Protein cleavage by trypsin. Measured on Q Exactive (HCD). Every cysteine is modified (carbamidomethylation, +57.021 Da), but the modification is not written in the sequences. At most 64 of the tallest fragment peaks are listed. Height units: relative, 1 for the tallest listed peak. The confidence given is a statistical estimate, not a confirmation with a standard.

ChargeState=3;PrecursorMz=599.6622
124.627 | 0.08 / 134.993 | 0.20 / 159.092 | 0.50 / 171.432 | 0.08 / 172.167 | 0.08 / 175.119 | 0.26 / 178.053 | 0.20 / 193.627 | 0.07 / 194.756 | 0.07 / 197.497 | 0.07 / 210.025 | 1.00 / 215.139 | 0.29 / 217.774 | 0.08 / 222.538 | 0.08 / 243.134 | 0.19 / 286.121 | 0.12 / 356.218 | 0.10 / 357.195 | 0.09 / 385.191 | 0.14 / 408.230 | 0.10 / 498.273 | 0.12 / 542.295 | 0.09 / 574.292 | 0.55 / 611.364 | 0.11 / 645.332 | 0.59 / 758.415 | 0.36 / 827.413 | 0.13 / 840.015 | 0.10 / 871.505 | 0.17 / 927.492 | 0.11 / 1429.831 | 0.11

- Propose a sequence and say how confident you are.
  EILWPGMVLLAGNVER
Chance of being right: 0.99

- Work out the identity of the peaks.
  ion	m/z
W immonium	159.092
y1	175.119
a2	215.139
b2	243.134
int. PGM	286.121
b3	356.218
int. PGMV	385.191
int. PGMVL	498.273
b4	542.295
y5	574.292
y6	645.332
y7	758.415
b7	827.413
y8	871.505

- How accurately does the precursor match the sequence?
  Taking 599.6624 as the calculated m/z, the error equals -0.4 ppm.